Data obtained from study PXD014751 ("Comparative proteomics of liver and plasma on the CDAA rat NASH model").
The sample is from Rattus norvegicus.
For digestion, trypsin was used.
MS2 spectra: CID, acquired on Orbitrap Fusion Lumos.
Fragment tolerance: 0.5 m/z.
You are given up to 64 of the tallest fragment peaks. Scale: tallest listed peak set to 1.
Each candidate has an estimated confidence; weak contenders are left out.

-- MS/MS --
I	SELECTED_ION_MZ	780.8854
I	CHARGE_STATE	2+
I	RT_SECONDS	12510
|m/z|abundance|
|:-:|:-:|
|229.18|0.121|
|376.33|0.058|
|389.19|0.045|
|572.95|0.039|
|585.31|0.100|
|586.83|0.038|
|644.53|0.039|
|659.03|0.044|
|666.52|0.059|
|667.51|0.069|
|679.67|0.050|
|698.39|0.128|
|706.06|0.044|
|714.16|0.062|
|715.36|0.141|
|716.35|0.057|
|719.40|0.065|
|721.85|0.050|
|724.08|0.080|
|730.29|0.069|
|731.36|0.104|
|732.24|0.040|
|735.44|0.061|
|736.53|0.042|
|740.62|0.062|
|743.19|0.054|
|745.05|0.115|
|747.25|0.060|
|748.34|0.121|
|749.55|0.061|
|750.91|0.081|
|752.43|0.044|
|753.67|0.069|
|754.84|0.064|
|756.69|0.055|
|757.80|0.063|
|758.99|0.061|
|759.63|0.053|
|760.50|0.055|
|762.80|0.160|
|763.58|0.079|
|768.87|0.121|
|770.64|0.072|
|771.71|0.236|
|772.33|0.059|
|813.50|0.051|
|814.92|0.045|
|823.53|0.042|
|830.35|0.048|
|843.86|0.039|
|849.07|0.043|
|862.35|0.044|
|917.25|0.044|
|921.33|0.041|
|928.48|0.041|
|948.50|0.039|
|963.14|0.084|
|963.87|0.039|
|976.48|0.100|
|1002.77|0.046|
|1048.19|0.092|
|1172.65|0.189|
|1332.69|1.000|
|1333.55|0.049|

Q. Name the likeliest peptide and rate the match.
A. [TMT6plex]-EIILDDDEC[Carbamidomethyl]PL [very strong]

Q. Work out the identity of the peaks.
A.
* 229.18 = y2
* 389.19 = y3
* 748.34 = y6
* 976.48 = y8
* 585.31 = b3
* 698.39 = b4
* 813.50 = b5
* 928.48 = b6
* 1172.65 = b8
* 1332.69 = b9
* 730.29 = y6-H2O
* 771.71 = p-H2O++
* 1333.55 = b9 isotope

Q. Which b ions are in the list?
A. b3, b4, b5, b6, b8 and b9.

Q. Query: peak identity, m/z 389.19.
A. Ion y3 is the peak at m/z 389.19: the last 3 residues (CPL), charge 1+.

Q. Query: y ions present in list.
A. y2, y3, y6 and y8.